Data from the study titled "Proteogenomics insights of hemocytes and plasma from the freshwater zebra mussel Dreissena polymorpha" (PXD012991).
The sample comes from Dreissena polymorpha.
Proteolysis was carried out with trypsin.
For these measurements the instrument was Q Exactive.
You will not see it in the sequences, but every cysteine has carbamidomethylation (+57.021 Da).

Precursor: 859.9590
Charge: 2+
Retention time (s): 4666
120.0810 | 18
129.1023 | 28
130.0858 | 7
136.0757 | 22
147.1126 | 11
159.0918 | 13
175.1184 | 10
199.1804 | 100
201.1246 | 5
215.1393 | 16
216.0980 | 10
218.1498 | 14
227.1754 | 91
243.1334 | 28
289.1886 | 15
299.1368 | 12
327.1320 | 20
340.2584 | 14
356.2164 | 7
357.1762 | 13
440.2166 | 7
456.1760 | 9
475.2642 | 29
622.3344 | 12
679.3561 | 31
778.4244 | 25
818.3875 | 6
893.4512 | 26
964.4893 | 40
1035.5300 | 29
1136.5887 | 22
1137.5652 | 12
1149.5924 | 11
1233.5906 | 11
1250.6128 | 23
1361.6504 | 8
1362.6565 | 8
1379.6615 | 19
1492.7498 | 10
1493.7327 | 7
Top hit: LIIENTAADVGFWAAK
Chance of being right: 99%
Modified residues: none
Monoisotopic mass: 1717.9039 Da
Error: -0.3 ppm
Matched intensity: 83%
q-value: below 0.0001
Protein: Glucosamine-6-phosphate isomerase (DPMN_115620, A0A9D4QTI7)
Taxon: Dreissena polymorpha
Marked peaks:
* 199.1804 = a2
* 227.1754 = b2
* 964.4893 = y9
* 679.3561 = y6
* 475.2642 = y4
* 1035.5300 = y10
* 129.1023 = y1-H2O
* 243.1334 = internal-IE
* 893.4512 = y8
* 778.4244 = y7
* 1250.6128 = y12
* 1379.6615 = y13
* 120.0810 = F immonium
* 215.1393 = internal-IE-CO
* 289.1886 = y3
* 340.2584 = b3
* 218.1498 = y2
* 357.1762 = internal-IEN
* 159.0918 = W immonium
* 622.3344 = y5
* 1233.5906 = y12-NH3
* 147.1126 = y1
* 216.0980 = internal-NT
* 1492.7498 = y14
* 1362.6565 = y13-H2O iso1
* 1361.6504 = y13-H2O
* 130.0858 = y1-NH3
* 356.2164 = internal-IIE
* 201.1246 = y2-NH3